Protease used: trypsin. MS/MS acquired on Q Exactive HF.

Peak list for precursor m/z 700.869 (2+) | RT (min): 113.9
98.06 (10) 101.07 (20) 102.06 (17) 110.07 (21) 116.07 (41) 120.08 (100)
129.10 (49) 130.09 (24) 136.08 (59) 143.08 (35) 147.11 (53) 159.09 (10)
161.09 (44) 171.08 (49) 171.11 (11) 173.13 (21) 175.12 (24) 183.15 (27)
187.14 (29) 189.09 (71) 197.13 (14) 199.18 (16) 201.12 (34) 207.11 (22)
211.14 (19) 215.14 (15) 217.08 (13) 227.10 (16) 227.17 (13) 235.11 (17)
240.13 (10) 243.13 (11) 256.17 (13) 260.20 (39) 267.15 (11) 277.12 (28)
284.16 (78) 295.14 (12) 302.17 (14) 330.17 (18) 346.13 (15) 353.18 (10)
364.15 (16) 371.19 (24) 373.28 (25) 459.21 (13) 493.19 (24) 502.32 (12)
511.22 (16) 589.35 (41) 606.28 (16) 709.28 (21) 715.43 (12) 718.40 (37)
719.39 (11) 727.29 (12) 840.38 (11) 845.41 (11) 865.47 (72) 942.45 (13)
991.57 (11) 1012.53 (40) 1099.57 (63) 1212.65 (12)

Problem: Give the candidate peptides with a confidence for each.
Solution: STLSFFESEILK (very high)

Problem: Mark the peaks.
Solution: imm(E) (102.06); imm(F) (120.08); y_1-18 (129.10); y_1-17 (130.09); y_1 (147.11); a_2 (161.09); b_2-18 (171.08); LS-28 internal (173.13); TL-28 internal (187.14); b_2 (189.09); TL-18 internal (197.13); IL-28 internal (199.18); LS internal (201.12); SF-28 internal (207.11); TL internal (215.14); ES internal (217.08); IL internal (227.17); SF internal (235.11); EI internal (243.13); y_2 (260.20); FF-28 internal (267.15); FE internal (277.12); b_3-18 (284.16); FF internal (295.14); b_3 (302.17); SEI internal (330.17); ESE internal (346.13); FES internal (364.15); b_4-18 (371.19); y_3 (373.28); ESEI internal (459.21); FESE internal (493.19); y_4 (502.32); SFFE internal (511.22); y_5 (589.35); y_6 (718.40); y_7 (865.47); y_8 (1012.53); y_9 (1099.57); y_10 (1212.65)

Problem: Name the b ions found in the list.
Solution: b2 and b3.

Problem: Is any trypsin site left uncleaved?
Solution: No, none.

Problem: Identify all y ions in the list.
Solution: y1, y2, y3, y4, y5, y6, y7, y8, y9 and y10.